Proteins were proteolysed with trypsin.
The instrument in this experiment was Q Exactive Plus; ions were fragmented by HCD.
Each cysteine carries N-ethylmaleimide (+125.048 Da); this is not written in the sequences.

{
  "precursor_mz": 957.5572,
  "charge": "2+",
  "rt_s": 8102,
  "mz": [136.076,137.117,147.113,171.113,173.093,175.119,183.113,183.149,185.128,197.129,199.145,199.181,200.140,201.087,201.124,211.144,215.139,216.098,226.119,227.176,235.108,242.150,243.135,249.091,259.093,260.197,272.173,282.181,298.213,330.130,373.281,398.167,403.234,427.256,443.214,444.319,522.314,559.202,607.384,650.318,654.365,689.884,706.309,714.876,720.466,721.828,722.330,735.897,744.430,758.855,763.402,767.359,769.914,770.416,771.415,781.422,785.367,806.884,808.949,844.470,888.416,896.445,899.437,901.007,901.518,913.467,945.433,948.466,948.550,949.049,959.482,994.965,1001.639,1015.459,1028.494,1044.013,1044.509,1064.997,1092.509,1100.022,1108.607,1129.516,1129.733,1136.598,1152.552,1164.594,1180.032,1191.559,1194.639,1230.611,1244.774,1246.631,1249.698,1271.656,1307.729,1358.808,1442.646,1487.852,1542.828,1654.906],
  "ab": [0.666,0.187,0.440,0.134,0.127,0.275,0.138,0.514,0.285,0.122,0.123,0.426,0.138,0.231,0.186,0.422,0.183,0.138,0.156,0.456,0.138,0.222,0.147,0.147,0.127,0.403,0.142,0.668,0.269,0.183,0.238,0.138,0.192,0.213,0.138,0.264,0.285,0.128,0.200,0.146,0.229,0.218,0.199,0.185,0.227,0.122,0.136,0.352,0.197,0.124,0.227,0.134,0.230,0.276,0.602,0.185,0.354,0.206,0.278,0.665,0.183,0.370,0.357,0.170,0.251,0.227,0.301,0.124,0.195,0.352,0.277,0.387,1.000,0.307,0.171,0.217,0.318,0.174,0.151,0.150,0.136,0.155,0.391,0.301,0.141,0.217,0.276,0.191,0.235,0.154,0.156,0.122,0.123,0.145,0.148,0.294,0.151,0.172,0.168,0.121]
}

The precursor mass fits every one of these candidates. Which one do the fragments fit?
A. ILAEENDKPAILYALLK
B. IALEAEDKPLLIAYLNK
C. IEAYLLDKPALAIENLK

A
b and y ions matched to peaks: 26 for A, 8 for B and 5 for C.

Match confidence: near certain
Labelled peaks: 147.113 is y1, 260.197 is y2, 373.281 is y3, 444.319 is y4, 607.384 is y5, 720.466 is y6, 1001.639 is y9, 1129.733 is y10, 1244.774 is y11, 1358.808 is y12, 1487.852 is y13, 744.430 is y13^2, 808.949 is y14^2, 844.470 is y15^2, 901.007 is y16^2, 227.176 is b2, 298.213 is b3, 427.256 is b4, 785.367 is b7, 913.467 is b8, 1194.639 is b11, 1307.729 is b12, 654.365 is b12^2, 735.897 is b13^2, 771.415 is b14^2, 1654.906 is b15, 767.359 is b7-H2O, 896.445 is b8-NH3, 199.181 is a2, 948.550 is parent-H2O^2, 173.093 is int. AE-CO, 185.128 is int. LA, 201.087 is int. AE, 235.108 is int. YA, 259.093 is int. EE, 282.181 is int. PAI, 330.130 is int. AEE, 443.214 is int. LAEE, 136.076 is imm Y, 949.049 is parent-H2O^2 iso1